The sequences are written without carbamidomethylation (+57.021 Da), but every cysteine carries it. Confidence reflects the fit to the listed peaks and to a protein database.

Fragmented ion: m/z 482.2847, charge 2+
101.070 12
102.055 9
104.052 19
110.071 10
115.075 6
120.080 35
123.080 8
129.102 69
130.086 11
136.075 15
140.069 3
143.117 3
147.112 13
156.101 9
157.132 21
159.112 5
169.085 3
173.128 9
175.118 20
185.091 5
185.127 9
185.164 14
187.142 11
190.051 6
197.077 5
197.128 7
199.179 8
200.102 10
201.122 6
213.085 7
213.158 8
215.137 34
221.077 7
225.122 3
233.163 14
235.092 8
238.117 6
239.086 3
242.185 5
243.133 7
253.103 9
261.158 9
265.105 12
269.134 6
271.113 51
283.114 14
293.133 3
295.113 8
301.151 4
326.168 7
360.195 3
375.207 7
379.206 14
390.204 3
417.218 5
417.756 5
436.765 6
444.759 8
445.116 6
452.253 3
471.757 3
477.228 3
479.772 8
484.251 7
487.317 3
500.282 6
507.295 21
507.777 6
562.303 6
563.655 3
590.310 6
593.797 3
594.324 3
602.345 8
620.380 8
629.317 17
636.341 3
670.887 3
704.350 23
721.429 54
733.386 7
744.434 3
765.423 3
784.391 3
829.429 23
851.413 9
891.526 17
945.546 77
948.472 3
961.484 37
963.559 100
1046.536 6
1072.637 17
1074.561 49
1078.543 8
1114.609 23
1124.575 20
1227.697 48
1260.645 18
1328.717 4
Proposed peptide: EITLKGFR (near certain)
Mods: none
Calculated monoisotopic mass: 962.5549 Da
Backbone bonds with an ion: 6 of 7
Peak labels: 963.559 p, 721.429 y_6, 120.080 imm F, 215.137 a_2, 507.295 y_4, 175.118 y_1, 379.206 y_3, 102.055 a_1, 620.380 y_5, 243.133 b_2, 326.168 b_3-H2O, 417.756 y_7++, 225.122 b_2-H2O

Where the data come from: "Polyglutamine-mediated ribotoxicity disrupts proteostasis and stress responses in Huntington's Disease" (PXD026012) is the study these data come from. Species in the dataset: Homo sapiens and Mus musculus. The sample: method: HCD, Orbitrap MS/MS peak list (MaxQuant). Digested with trypsin. Where isotope peaks gave a fragment's charge, it was converted to its singly charged m/z.